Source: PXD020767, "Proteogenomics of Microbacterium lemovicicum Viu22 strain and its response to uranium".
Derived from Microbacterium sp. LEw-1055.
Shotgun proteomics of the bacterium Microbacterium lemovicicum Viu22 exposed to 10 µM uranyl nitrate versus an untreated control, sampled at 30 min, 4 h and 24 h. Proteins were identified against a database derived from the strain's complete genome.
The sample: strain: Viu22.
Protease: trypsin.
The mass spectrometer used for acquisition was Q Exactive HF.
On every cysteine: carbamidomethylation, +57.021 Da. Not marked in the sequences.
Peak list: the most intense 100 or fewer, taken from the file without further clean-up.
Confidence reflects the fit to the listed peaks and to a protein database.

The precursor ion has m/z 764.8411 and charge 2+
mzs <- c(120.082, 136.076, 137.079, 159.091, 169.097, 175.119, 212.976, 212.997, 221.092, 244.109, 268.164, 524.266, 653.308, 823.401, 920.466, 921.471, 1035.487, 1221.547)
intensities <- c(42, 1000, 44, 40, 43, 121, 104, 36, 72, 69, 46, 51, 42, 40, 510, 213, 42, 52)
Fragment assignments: y1 +R (175.119), y4 +FAM (524.266), y5 +E (653.308), y7 +AV (823.401), y8 +P (920.466), y9 +D (1035.487), y11 +GE (1221.547), internal-PA (169.097), internal-GY (221.092), internal-PAV (268.164), F immonium (120.082), Y immonium (136.076), Y immonium M+1 (137.079), y8 M+1 (921.471)
What it could be:
#1 SGYGEDPAVEFAMR	almost certain, 99%
Mods: none | Molecular formula: C66H97N17O23S | Precursor error: +0.8 ppm | Bonds covered: 7 of 13